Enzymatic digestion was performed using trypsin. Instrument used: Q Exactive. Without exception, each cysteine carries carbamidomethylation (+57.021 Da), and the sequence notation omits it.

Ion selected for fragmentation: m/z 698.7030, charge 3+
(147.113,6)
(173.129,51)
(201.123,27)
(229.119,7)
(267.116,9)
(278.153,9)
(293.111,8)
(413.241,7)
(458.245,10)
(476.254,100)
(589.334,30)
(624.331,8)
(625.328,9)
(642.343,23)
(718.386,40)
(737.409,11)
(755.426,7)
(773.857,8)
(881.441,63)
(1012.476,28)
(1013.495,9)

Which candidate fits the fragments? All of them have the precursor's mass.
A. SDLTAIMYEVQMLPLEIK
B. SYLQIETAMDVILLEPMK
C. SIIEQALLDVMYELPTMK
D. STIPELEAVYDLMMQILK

Pick C, SIIEQALLDVMYELPTMK.

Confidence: high
Fragment ions:
  147.113 y1
  278.153 y2
  476.254 y4
  589.334 y5
  718.386 y6
  881.441 y7
  1012.476 y8
  201.123 b2
  642.343 b6
  755.426 b7
  458.245 y4-18
  624.331 b6-18
  625.328 b6-17
  737.409 b7-18
  173.129 a2
  229.119 LD internal
  293.111 YE internal
  413.241 ALLD internal